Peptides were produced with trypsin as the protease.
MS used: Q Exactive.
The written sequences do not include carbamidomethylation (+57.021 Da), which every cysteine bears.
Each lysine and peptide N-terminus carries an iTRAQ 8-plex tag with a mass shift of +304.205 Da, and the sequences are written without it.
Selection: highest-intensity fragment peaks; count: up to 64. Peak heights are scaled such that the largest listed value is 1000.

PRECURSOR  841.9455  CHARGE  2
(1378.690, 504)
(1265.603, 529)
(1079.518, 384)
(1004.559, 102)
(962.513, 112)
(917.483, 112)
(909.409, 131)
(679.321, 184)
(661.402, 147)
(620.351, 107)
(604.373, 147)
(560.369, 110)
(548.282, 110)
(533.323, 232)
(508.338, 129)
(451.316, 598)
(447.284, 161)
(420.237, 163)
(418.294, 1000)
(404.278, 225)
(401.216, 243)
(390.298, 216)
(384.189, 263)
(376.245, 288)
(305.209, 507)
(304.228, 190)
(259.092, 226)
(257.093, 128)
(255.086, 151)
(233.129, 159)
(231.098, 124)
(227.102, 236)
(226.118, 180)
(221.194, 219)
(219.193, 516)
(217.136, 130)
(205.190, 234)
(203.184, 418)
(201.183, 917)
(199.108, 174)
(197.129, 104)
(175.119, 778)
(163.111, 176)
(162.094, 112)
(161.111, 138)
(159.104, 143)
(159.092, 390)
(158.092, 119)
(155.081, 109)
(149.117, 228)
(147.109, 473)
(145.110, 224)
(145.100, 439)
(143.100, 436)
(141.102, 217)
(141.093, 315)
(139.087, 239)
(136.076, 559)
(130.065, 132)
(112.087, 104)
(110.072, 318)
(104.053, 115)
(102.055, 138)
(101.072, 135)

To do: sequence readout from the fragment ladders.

The precursor appears at m/z 841.9455 with charge 2+; its neutral mass is 1681.876 Da.

y ions in order from the C-terminus, measured from water plus a proton (19.018):
y1 175.119: +156.101 = R
y3 401.216: +226.097 = maybe E + P; order not shown
y4 548.282: +147.066 = F
y5 679.321: +131.039 = M
y7 909.409: +230.088 = maybe E + T; order not shown
y9 1079.518: +170.109 = maybe A + V, or G + L/I; order not shown
y10 1265.603: +186.085 = W
What remains between the final y ion and the whole peptide (MH+)? 417.28 = L/I with the terminal +304.21

b series, read from the N-terminus, starting from a proton (1.007):
b1 418.294: +417.287 = L/I with the terminal +304.21
b2 604.373: +186.079 = W
b3 661.402: +57.029 = G
b? 1004.559: +343.157 = unidentified residues

Joining the ladders at b 661.402 and y 909.409: 113.08 = L/I

Result: LWGL<gap 230.088>MF<gap 226.097>R, incomplete where a mass is shown. L stands for leucine or isoleucine, which have the same mass.

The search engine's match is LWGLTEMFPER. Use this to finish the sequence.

Gap 230.088 -> TE (230.090)
Gap 226.097 -> PE (226.095)
Peptide mass: 1681.880 Da (calculated).

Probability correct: 99%
Interpreted peaks: y1 (175.12), y3 (401.22), y4 (548.28), y5 (679.32), y7 (909.41), y9 (1079.52), y10 (1265.60), b1 (418.29), b2 (604.37), b3 (661.40), b6 (1004.56), y1-NH3 (158.09), y3-NH3 (384.19), a1 (390.30), Imm-E (102.06), Imm-M (104.05), Imm-R-NH3 (112.09), Imm-W (159.09)